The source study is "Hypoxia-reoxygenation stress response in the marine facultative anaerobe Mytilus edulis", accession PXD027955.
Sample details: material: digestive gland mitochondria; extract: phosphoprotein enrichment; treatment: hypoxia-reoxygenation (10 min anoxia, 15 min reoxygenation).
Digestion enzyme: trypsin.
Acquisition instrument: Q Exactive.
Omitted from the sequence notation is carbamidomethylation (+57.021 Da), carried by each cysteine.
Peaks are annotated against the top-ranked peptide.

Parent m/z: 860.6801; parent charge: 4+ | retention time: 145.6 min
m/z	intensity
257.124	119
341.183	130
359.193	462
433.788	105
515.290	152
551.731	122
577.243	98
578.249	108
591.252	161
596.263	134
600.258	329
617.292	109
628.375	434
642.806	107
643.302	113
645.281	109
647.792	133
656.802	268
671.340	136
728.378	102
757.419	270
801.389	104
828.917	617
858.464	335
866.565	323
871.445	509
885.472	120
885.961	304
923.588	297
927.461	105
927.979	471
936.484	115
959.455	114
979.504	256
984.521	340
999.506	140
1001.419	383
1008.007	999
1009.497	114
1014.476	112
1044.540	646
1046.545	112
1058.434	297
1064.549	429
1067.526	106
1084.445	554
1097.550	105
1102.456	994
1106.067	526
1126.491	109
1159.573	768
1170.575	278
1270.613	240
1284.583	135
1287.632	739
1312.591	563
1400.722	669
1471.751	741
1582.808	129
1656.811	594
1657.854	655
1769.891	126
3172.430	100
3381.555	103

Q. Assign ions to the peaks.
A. 359.19: y(3); 515.29: y(4); 628.38: y(5); 757.42: y(6); 858.46: y(7); 1044.54: y(8); 1159.57: y(9); 1287.63: y(10); 1400.72: y(11); 1471.75: y(12); 1656.81: y(14); 828.92: y(14)(2+); 1769.89: y(15); 885.47: y(15)(2+); 979.50: y(17)(2+); 1008.01: y(18)(2+); 1064.55: y(19)(2+); 645.28: b(5); 1001.42: b(9); 1102.46: b(10); 551.73: b(10)(2+); 600.26: b(11)(2+); 1312.59: b(12); 656.80: b(12)(2+); 341.18: y(3)-18; 1270.61: y(10)-17; 1582.81: y(13)-17; 927.46: y(16)-17(2+); 999.51: y(18)-17(2+); 1084.45: b(10)-18; 591.25: b(11)-18(2+); 647.79: b(12)-18(2+); 257.12: internal GQA

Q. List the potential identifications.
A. WSYAHGPSDTPLLGSTIGQALQDWTELRPDK 0.99

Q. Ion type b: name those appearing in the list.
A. b5, b9, b10, b11 and b12.

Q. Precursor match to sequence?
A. The deviation from the calculated m/z of 860.6784 is +2.0 ppm.

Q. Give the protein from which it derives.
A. Medium-chain acyl-CoA ligase ACSF2, mitochondrial (MEDL_16277, A0A8S3R3R6), residues 708 to 738; number of other genes with the same peptide: 1.

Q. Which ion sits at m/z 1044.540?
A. The signal at m/z 1044.540 is annotated y(8): the last 8 residues (WTELRPDK), charge 1+.